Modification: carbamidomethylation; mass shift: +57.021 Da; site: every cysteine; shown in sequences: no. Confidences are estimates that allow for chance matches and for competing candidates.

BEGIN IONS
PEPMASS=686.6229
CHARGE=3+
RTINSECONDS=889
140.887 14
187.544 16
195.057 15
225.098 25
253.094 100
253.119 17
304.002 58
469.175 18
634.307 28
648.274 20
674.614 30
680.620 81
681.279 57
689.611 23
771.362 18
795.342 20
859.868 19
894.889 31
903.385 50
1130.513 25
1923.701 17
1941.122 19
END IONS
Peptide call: DHSETETQTEEHTEQEK, probable
Mods: none | Elemental formula: C81H124N24O39 | Monoisotopic mass: 2056.8458 Da | Precursor mass error: +0.5 ppm | Backbone bonds with an ion: 6 of 16 | Protein: Optineurin (OPTN, Q3ZC32) | Position in protein: 264-280 | Taxon: Bos taurus
Peak annotations: 225.098 a(2), 253.094 b(2), 469.175 b(4), 634.307 y(5), 680.620 parent-H2O³⁺, 771.362 y(6), 795.342 y(13)²⁺, 859.868 y(14)²⁺, 894.889 y(15)-NH3²⁺, 903.385 y(15)²⁺, 1130.513 y(9)

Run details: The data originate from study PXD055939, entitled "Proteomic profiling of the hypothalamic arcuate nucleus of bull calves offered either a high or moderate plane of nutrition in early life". The sample analysed here came from Bos taurus. Sample conditions: material: hypothalamic arcuate nucleus. The proteins had been digested by trypsin. MS/MS on Q Exactive HF, fragmentation by HCD.